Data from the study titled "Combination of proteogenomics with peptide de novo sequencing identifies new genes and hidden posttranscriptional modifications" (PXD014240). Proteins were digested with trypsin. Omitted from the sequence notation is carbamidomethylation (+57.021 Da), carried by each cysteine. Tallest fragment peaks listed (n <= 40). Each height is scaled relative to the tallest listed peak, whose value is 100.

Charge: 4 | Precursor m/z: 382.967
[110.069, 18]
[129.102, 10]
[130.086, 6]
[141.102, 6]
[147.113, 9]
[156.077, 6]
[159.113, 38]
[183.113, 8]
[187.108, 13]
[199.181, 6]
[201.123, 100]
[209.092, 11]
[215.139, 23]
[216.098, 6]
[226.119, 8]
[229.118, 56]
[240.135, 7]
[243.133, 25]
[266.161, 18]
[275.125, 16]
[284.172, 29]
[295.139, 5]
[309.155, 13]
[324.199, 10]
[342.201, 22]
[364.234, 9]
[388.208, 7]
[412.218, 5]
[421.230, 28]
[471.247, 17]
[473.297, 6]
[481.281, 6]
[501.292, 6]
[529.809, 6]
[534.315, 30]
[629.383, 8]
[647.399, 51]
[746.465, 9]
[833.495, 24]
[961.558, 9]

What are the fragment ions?
y1 +K (147.113); y2 +H (284.172); y3 +H (421.230); y4 +L (534.315); y5 +L (647.399); y5 2+ (324.199); y6 +V (746.465); y7 +S (833.495); y9 +GA (961.558); y9 2+ (481.281); y10 2+ +P (529.809); b2 +DL (229.118); b3 +L (342.201); b4 +E (471.247); y1-H2O (129.102); y1-NH3 (130.086); y2-H2O (266.161); a2 (201.123); internal SV-CO (159.113); internal SV (187.108); internal LE-CO (215.139); internal GAS (216.098); internal PGA (226.119); internal LE (243.133); internal HH (275.125); internal LLH (364.234); internal LHH (388.208); internal PGASV (412.218); internal LLHH (501.292); imm. H (110.069)

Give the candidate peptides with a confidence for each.
DLLEPGASVLLHHK
Estimated probability: 99%

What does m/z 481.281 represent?
The ion y9 2+ gives the peak at m/z 481.281; it corresponds to the last 9 residues (GASVLLHHK), charge 2+.

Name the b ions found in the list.
b2, b3 and b4.

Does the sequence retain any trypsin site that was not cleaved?
None.

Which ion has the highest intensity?
m/z 201.123 is identified as a2, representing the first 2 residues (DL), charge 1+, minus CO.